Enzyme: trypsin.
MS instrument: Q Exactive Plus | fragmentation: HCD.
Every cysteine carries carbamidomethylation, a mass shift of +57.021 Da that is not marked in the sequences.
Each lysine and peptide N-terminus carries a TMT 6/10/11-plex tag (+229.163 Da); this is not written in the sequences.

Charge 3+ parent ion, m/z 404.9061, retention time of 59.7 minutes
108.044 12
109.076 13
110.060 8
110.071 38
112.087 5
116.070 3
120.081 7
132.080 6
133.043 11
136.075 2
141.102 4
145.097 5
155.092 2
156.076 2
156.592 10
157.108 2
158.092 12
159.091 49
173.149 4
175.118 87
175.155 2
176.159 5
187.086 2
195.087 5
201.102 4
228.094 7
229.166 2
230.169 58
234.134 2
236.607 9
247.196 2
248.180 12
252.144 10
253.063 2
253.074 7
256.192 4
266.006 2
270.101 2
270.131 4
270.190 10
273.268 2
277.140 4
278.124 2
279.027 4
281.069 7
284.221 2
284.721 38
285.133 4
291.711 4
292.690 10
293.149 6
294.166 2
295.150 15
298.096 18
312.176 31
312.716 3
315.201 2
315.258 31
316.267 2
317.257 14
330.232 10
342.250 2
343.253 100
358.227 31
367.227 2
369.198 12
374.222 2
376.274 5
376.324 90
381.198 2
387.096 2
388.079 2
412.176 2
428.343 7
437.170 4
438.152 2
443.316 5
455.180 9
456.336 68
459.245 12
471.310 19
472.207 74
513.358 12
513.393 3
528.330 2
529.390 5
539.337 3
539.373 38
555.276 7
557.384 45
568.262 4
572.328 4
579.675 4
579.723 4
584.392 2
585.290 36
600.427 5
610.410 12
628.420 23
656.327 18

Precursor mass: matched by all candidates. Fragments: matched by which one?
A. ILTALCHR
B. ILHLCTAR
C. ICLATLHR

Choice A (ILTALCHR). Matching b and y ions: 12 for A, 3 for B and 4 for C.

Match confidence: 99%
Explained peaks: 343.253 (b1), 175.118 (y1), 472.207 (y3), 456.336 (b2), 230.169 (whole tag), 557.384 (b3), 110.071 (H immonium), 539.373 (b3-H2O), 585.290 (y4), 312.176 (y2), 315.258 (a1), 628.420 (b4), 298.096 (CH internal), 656.327 (y5), 295.150 (y2-NH3), 158.092 (y1-NH3), 610.410 (b4-H2O), 133.043 (C(cam) immonium), 156.592 (y2++), 455.180 (y3-NH3), 236.607 (y3++), 428.343 (a2), 228.094 (y3-NH3++), 293.149 (y4++), 600.427 (a4), 529.390 (a3), 112.087 (R-NH3 immonium), 568.262 (y4-NH3), 157.108 (y1-H2O), 294.166 (y2-H2O), 270.101 (CH-CO internal)